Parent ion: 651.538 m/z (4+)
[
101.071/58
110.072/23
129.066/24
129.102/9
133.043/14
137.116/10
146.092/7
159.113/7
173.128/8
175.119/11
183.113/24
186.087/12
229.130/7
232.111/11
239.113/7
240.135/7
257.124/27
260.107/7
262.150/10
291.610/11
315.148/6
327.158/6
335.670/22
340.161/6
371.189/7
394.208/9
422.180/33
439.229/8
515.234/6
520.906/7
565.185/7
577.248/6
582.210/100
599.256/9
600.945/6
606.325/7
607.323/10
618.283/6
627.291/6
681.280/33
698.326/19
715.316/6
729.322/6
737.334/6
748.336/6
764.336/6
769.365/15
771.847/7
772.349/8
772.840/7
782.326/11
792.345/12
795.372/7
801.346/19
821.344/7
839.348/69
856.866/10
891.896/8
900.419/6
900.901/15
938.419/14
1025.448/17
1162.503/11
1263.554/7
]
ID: AGQVM(cam)C(cam)VAQGSGHTHSVGTVC(cam)C(cam)SR (weak, 50%); alternatively (cam)-AGQVMC(cam)VAQGSGHTHSVGTVC(cam)C(cam)SR (very weak, 10%)
The doubt is over which residue is modified.
Observed mass: 2602.123 Da
Assigned peaks, taking the likeliest candidate: a2+ (101.071), immonium H (110.072), b2+ (129.066), immonium C(cam) (133.043), y1+ (175.119), internal GQ (186.087), a3+ (229.130), internal C(cam)V-CO (232.111), b3-H2O+ (239.113), b3+ (257.124), internal C(cam)V (260.107), y2+ (262.150), y4++ (291.610), y3+ (422.180), y4-NH3+ (565.185), y16+++ (577.248), y4+ (582.210), y5+ (681.280), y13++ (729.322), y14++ (772.840), y6+ (782.326), y15-H2O++ (792.345), y15++ (801.346), y7-H2O+ (821.344), y7+ (839.348), y16-NH3++ (856.866), y17-H2O++ (891.896), y17++ (900.901), y8+ (938.419), y9+ (1025.448), y10+ (1162.503), y11+ (1263.554)

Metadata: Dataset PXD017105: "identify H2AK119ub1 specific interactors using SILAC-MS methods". Sampled organism(s): Homo sapiens. Sample conditions: strain: HEK293T; material: nuclear extract pull-down; extract: mononucleosome pull-down, in-gel digest; bait: H2AK119ub1 mononucleosome and unmodified H2A mononucleosome mixed. Digestion enzyme: trypsin. Mass spectrometer Q Exactive, fragmentation HCD.